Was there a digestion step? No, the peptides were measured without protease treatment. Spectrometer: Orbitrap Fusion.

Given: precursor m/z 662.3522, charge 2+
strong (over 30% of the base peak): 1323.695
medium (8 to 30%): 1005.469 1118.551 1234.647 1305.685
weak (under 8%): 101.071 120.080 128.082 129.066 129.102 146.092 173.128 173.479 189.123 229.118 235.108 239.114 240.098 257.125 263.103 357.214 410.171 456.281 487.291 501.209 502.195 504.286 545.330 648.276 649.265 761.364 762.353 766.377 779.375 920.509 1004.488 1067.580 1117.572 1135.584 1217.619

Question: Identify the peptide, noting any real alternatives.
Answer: QQFDFLKDLVA
How sure: almost certain

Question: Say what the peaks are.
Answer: 189.123 = y2+; 545.330 = y5+; 920.509 = y8+; 1067.580 = y9+; 257.125 = b2+; 779.375 = b6+; 1135.584 = b9+; 1234.647 = b10+; 239.114 = b2-H2O+; 240.098 = b2-NH3+; 501.209 = b4-H2O+; 502.195 = b4-NH3+; 648.276 = b5-H2O+; 649.265 = b5-NH3+; 761.364 = b6-H2O+; 762.353 = b6-NH3+; 1004.488 = b8-H2O+; 1005.469 = b8-NH3+; 1117.572 = b9-H2O+; 1118.551 = b9-NH3+; 1217.619 = b10-NH3+; 101.071 = a1+; 1323.695 = prec+; 357.214 = LKD internal; 410.171 = FDF internal; 456.281 = KDLV internal; 120.080 = immonium F

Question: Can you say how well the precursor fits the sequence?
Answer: The calculated value is m/z 662.3508, and the resulting error is +2.1 ppm.

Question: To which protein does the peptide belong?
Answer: Dr1-associated corepressor (DRAP1, Q14919), residues 78 to 88.